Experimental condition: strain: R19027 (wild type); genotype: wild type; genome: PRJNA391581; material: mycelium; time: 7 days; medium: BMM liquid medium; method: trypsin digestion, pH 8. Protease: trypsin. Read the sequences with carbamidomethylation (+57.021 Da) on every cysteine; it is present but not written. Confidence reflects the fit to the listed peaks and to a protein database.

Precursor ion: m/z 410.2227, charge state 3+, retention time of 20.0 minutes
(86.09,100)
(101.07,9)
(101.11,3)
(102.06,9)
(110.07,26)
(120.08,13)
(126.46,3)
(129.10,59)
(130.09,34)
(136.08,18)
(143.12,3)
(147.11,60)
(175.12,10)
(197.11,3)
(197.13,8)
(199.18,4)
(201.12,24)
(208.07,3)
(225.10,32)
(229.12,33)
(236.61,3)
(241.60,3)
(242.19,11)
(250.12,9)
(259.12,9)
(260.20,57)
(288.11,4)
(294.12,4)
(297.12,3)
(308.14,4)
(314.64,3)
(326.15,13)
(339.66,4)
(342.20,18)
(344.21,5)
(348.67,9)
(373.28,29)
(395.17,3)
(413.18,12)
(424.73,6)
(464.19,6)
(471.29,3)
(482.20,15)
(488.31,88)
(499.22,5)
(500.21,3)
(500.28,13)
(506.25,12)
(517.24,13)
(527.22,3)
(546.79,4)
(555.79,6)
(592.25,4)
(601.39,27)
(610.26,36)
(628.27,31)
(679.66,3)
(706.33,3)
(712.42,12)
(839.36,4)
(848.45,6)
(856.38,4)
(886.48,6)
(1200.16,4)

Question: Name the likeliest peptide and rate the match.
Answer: TSHSSQIDILK - 0.99

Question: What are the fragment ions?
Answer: 147.11 -> y1 | 260.20 -> y2 | 373.28 -> y3 | 488.31 -> y4 | 601.39 -> y5 | 326.15 -> b3 | 413.18 -> b4 | 500.21 -> b5 | 628.27 -> b6 | 314.64 -> b6++ | 856.38 -> b8 | 129.10 -> y1-H2O | 130.09 -> y1-NH3 | 242.19 -> y2-H2O | 471.29 -> y4-NH3 | 712.42 -> y6-NH3 | 886.48 -> y8-NH3 | 555.79 -> y10-NH3++ | 308.14 -> b3-H2O | 395.17 -> b4-H2O | 482.20 -> b5-H2O | 241.60 -> b5-H2O++ | 610.26 -> b6-H2O | 839.36 -> b8-NH3 | 197.11 -> int(SH-CO) | 201.12 -> int(ID-CO) | 225.10 -> int(SH) | 229.12 -> int(ID) | 342.20 -> int(IDI) | 86.09 -> L/I immonium | 101.07 -> Q immonium | 101.11 -> K immonium | 110.07 -> H immonium

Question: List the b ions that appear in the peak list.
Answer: b3, b4, b5, b6 and b8.

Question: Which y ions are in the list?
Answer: y1, y2, y3, y4 and y5.

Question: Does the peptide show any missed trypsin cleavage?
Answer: No site was missed.